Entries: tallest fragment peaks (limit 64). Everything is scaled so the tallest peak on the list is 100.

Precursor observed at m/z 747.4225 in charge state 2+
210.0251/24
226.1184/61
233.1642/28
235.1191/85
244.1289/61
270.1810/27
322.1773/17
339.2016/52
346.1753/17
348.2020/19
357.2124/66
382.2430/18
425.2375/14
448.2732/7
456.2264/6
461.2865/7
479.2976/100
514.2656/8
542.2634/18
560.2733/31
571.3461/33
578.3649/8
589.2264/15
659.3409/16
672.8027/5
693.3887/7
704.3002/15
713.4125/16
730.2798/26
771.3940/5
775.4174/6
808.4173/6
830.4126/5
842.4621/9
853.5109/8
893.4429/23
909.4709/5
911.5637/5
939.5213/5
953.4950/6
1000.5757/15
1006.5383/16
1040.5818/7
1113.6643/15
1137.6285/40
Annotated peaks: 382.2430 is y3 +HLL, 479.2976 is y4 +P, 578.3649 is y5 +V, 693.3887 is y6 +D, 939.5213 is y8 +FV, 1040.5818 is y9 +T, 1137.6285 is y10 +P, 244.1289 is b2 +DK, 357.2124 is b3 +L, 461.2865 is y4-H2O, 226.1184 is b2-H2O, 339.2016 is b3-H2O, 235.1191 is int(PH), 346.1753 is int(PTF), 348.2020 is int(PHL), 560.2733 is int(PTFVD), 659.3409 is int(PTFVDV)
Interpretation: DKLPTFVDVPHLL - 0.99
Modifications: none | Molecular formula: C71H112N16O19 | Explained intensity: 61% | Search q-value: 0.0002 | From protein: Complement C4 (LOC106573398, A0ABM3EVL7) | Measured neutral mass: 1492.830 Da | Stretches of unproven order: D1-K2, F6-V7, H11-L13

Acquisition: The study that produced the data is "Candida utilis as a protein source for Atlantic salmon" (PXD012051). This one is from Salmo salar. Sample details: material: blood plasma. The peptides result from digestion with trypsin. Spectra from Q Exactive.